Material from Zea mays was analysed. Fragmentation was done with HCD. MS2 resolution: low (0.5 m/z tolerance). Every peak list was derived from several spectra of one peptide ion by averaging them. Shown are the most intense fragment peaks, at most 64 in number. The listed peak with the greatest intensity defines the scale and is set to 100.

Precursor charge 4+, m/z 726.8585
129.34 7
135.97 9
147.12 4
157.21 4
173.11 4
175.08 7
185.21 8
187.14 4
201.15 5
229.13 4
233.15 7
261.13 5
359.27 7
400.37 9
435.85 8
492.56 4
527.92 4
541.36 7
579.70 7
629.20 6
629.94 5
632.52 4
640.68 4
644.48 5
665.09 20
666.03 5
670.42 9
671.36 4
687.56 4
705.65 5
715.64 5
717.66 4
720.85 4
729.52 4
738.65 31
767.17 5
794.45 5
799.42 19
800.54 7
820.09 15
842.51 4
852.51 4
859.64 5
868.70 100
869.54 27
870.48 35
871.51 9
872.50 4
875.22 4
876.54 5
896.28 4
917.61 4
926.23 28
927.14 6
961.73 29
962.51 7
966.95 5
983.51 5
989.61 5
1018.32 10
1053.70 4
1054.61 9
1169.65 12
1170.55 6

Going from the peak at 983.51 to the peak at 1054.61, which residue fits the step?
A residue mass of 71.04, that of alanine (A), matches the observed gap of 71.10.

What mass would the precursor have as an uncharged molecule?
Applying (m/z − 1.00728) × 4 yields 2903.405 Da.

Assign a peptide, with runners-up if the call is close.
1. DRPTAEEALADPYFASLANVEREPSR - firm, 99%

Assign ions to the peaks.
359.27: y3 | 644.48: y5 | 665.09: y12(2+) | 738.65: y13(2+) | 820.09: y14(2+) | 868.70: y15(2+) | 926.23: y16(2+) | 961.73: y17(2+) | 1018.32: y18(2+) | 1053.70: y19(2+) | 185.21: b3(2+) | 541.36: b5 | 670.42: b6 | 799.42: b7 | 400.37: b7(2+) | 870.48: b8 | 435.85: b8(2+) | 983.51: b9 | 1054.61: b10 | 527.92: b10(2+) | 1169.65: b11 | 715.64: b13(2+) | 157.21: y1-H2O | 852.51: b8-H2O | 842.51: a8 | 671.36: b6+i | 800.54: b7+i | 871.51: b8+i

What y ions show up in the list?
y3, y5, y12, y13, y14, y15, y16, y17, y18 and y19.

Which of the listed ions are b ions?
b3, b5, b6, b7, b8, b9, b10, b11 and b13.

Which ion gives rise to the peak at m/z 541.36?
m/z 541.36 corresponds to b5, i.e. the first 5 residues (DRPTA), charge 1+.

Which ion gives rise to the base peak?
For m/z 868.70, the assignment is y15(2+): the last 15 residues (PYFASLANVEREPSR), charge 2+.